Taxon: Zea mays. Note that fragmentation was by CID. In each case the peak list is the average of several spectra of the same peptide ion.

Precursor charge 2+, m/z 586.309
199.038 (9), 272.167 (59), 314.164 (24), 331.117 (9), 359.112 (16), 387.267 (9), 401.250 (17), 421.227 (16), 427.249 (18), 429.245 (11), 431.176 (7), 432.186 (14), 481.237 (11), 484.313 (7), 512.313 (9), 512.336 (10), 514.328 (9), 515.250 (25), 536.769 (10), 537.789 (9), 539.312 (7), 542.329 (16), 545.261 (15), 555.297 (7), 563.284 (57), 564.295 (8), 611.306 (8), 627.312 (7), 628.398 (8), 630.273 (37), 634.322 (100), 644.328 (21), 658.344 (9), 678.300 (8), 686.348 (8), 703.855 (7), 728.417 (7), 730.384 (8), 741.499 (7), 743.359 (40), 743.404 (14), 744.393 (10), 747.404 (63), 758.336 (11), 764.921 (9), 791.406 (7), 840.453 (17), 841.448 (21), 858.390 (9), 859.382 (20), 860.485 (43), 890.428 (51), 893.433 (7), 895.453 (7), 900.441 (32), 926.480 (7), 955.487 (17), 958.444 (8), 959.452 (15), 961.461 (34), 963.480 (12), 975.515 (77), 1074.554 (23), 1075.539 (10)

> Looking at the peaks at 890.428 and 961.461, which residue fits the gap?
The gap is 71.033, which matches alanine (A), residue mass 71.037.

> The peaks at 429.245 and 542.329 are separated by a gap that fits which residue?
Difference 113.084, in line with leucine or isoleucine (L/I) (residue mass 113.084).

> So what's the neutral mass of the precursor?
(m/z − 1.00728) × 2 = 1170.603 Da.

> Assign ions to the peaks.
272.17 (y2), 515.25 (y5), 630.27 (y6), 743.36 (y7), 890.43 (y8), 961.46 (y9), 481.24 (y9²⁺), 1074.55 (y10), 429.25 (b4), 542.33 (b5), 900.44 (b9), 401.25 (a4), 514.33 (a5), 359.11 (internal DGAD)

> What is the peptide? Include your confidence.
- PLAFLDGADPR (confidence 99%)

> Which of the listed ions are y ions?
y2, y5, y6, y7, y8, y9 and y10.

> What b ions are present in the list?
b4, b5 and b9.

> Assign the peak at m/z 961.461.
m/z 961.461 represents y9, namely the last 9 residues (AFLDGADPR), charge 1+.